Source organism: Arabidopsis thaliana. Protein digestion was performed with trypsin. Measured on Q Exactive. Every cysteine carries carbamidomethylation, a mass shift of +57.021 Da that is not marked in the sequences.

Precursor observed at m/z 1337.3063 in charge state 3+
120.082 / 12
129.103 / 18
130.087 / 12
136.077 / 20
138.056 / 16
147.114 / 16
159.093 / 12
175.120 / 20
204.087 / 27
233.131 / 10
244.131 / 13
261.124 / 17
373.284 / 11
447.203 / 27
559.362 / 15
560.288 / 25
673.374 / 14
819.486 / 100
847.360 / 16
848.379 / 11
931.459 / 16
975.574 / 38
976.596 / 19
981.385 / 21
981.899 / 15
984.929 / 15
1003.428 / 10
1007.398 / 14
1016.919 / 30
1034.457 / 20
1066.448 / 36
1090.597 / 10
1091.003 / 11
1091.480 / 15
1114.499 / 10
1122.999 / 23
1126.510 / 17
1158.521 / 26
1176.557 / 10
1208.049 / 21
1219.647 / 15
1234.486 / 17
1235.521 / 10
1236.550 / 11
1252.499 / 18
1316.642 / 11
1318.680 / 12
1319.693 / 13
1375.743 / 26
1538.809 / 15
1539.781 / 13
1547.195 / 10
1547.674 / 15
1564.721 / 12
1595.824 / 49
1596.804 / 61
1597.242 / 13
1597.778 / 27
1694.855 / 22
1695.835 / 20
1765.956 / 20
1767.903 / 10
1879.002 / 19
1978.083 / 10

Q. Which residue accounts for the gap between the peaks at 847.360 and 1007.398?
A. The separation is 160.038, consistent with cysteine (C) with carbamidomethylation at residue mass 160.031.

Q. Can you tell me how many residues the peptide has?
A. It contains 37 residues.

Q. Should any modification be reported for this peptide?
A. Yes. What should be reported: oxidation on M14.

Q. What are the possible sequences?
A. SGVYTDSHCGSTPM[+15.9949]DVNHAVLAVGYGVEDGVPYWLIK (confidence 99%)

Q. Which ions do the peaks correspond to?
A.
mz,ion
147.114,y1
373.284,y3
559.362,y4
819.486,y6
975.574,y8
1090.597,y9
1219.647,y10
1375.743,y12
1538.809,y13
1595.824,y14
1694.855,y15
1765.956,y16
1879.002,y17
1978.083,y18
244.131,b3
847.360,b8
1007.398,b9
1252.499,b12
981.385,b18(2+)
1016.919,b19(2+)
1066.448,b20(2+)
1122.999,b21(2+)
1158.521,b22(2+)
1208.049,b23(2+)
1236.550,b24(2+)
129.103,y1-H2O
130.087,y1-NH3
1234.486,b12-H2O
1114.499,b21-NH3(2+)
233.131,internal PY-CO
261.124,internal PY
447.203,internal PYW
560.288,internal PYWL
673.374,internal PYWLI
136.077,imm Y
159.093,imm W

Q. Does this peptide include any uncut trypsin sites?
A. None were missed.